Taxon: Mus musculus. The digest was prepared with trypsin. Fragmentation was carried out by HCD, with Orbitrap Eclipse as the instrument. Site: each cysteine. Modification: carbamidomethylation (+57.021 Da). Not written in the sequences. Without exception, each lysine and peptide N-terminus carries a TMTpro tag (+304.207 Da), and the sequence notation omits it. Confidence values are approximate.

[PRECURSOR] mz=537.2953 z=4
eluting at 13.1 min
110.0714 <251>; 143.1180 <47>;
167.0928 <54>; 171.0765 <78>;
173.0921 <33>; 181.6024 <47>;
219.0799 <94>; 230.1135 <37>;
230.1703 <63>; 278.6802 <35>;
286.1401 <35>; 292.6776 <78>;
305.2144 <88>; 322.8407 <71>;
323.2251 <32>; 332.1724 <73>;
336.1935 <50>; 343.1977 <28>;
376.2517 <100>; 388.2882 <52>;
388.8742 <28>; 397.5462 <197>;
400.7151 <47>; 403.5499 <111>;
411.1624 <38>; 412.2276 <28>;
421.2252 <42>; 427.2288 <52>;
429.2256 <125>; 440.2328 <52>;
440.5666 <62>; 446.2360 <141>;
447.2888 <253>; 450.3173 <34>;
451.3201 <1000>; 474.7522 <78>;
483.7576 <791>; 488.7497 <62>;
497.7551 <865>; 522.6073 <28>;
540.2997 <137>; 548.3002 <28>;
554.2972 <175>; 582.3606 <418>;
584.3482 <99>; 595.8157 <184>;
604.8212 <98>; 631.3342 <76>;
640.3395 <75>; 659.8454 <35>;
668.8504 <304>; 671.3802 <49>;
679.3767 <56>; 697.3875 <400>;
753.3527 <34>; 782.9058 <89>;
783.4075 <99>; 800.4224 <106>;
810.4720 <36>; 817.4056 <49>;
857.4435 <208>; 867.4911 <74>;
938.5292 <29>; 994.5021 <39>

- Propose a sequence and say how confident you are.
  AAHSEGHITAGLDMK
Probability correct: 0.99

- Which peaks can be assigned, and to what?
  451.32: y1, 582.36: y2, 697.39: y3, 810.47: y4, 867.49: y5, 938.53: y6, 376.25: b1, 447.29: b2, 584.35: b3, 292.68: b3 2+, 671.38: b4, 336.19: b4 2+, 800.42: b5, 400.72: b5 2+, 857.44: b6, 429.23: b6 2+, 994.50: b7, 497.76: b7 2+, 332.17: b7 3+, 554.30: b8 2+, 604.82: b9 2+, 403.55: b9 3+, 640.34: b10 2+, 427.23: b10 3+, 668.85: b11 2+, 446.24: b11 3+, 782.91: b13 2+, 679.38: y3-H2O, 488.75: b7-H2O 2+, 595.82: b9-H2O 2+, 631.33: b10-H2O 2+, 659.85: b11-H2O 2+, 173.09: int(TA), 230.11: int(TAG), 286.14: int(GLD), 343.20: int(ITAG), 411.16: int(HSEG), 110.07: imm(H), 305.21: intact tag, 783.41: b13 2+ M+1

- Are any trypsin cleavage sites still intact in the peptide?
  None were missed.